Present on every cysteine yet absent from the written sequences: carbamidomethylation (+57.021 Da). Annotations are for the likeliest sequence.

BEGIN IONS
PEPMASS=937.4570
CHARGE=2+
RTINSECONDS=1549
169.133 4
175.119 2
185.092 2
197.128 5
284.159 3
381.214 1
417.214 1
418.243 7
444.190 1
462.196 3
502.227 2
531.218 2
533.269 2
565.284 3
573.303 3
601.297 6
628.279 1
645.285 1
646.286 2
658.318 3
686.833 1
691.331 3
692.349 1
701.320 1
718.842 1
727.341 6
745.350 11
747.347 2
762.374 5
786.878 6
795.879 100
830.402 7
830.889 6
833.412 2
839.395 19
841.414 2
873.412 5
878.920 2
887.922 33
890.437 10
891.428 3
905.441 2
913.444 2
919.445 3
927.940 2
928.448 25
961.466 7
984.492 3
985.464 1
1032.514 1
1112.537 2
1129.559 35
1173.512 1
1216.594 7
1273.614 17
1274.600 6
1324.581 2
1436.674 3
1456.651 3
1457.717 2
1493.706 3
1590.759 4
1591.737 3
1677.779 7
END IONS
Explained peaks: {"y1": 175.119, "y4": 418.243, "y5": 533.269, "y7": 691.331, "y8": 762.374, "y9": 833.412, "y10": 890.437, "y11": 961.466, "y12": 1032.514, "y13": 1129.559, "y13(2+)": 565.284, "y14": 1216.594, "y15": 1273.614, "y16": 1436.674, "y16(2+)": 718.842, "y17": 1493.706, "y17(2+)": 747.347, "y18": 1590.759, "y18(2+)": 795.879, "y19": 1677.779, "y19(2+)": 839.395, "y20(2+)": 887.922, "b2": 197.128, "b3": 284.159, "b4": 381.214, "b6": 601.297, "b7": 658.318, "b8": 745.350, "b10": 913.444, "b13": 1112.537, "y10-NH3": 873.412, "y18-H2O(2+)": 786.878, "y19-NH3(2+)": 830.889, "y20-H2O(2+)": 878.920, "b8-H2O": 727.341, "a2": 169.133, "a6": 573.303, "precursor-H2O(2+)": 928.448, "PS internal": 185.092, "PGYGS internal": 462.196, "PSPGY internal": 502.227}
Proposed peptide: VPSPGYGSPAAGAASADTAAR, secure, 99%
Mods: none
Formula: C79H124N24O29
Bond coverage: 17 of 20
Order not fixed by the main ion series: S15-A16, T18-A20

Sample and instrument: Sample details: run type: standard. Precursors were fragmented using HCD. Origin: chemical peptide synthesis.